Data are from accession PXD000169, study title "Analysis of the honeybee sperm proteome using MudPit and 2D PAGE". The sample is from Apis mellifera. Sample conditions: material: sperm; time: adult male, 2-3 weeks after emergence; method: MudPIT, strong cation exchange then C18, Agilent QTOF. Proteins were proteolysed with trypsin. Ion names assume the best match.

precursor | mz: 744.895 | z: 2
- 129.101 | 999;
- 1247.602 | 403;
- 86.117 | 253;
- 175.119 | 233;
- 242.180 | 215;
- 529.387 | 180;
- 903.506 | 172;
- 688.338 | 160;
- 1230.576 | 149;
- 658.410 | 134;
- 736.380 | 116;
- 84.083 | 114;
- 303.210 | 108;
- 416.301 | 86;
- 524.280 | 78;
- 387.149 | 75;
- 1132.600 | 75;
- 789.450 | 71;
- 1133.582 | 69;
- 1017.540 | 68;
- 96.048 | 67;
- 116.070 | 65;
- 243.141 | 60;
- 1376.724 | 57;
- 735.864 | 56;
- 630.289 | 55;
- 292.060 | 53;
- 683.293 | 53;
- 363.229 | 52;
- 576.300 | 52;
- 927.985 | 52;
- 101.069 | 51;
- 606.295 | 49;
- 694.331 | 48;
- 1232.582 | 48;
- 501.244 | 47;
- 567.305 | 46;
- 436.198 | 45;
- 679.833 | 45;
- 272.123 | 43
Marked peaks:
y1: 175.12
y2: 303.21
y3: 416.30
y4: 529.39
y5: 658.41
y6: 789.45
y7: 903.51
y8: 1017.54
y9: 1132.60
y10: 1247.60
y11++: 688.34
b2: 242.18
y10-NH3: 1230.58
y11-NH3++: 679.83
b6-NH3: 683.29
prec-H2O++: 735.86
prec-NH3++: 736.38
immonium K-NH3: 84.08
Rank 1: LKDDNNMEIIKR
Match probability: 99%
Modified residues: none; Calculated monoisotopic mass: 1487.7766 Da; Bond coverage: 11 of 11; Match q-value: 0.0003; Source protein: Multiple inositol polyphosphate phosphatase 1 (100578307, A0A7M7G9X0); Taxon: Apis mellifera; Precursor neutral mass: 1487.775 Da; Stretches of unproven order: none